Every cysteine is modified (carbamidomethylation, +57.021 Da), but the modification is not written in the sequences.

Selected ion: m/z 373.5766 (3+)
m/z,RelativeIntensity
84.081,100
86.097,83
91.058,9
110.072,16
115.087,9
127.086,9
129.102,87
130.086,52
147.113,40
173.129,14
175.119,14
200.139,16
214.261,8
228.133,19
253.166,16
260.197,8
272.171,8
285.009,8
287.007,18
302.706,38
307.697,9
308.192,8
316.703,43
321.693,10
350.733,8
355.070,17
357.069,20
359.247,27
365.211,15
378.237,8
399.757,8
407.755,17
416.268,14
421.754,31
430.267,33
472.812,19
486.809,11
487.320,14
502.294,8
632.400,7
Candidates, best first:
1) LRKPHLNIK (good)
Molecular formula: C51H91N17O11
Monoisotopic mass: 1117.7084 Da
Bond coverage: 3 of 8
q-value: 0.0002
Residues whose order the peaks leave open: L1-H5, L6-N7
Labelled peaks:
* 147.113 = y1 +K
* 260.197 = y2 +I
* 487.320 = y4 +LN
* 632.400 = b5
* 316.703 = b5 2+
* 430.267 = b7 2+ +LN
* 486.809 = b8 2+ +I
* 129.102 = y1-H2O
* 130.086 = y1-NH3
* 253.166 = b2-NH3
* 127.086 = b2-NH3 2+
* 307.697 = b5-H2O 2+
* 308.192 = b5-NH3 2+
* 421.754 = b7-NH3 2+
* 200.139 = int LN-CO
* 228.133 = int LN
* 84.081 = immonium K-NH3
* 86.097 = immonium L/I
* 110.072 = immonium H

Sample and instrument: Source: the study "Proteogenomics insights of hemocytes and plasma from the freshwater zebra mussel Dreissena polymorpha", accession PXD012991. The sample was taken from Dreissena polymorpha. Proteins were proteolysed with trypsin. For these measurements the instrument was Q Exactive.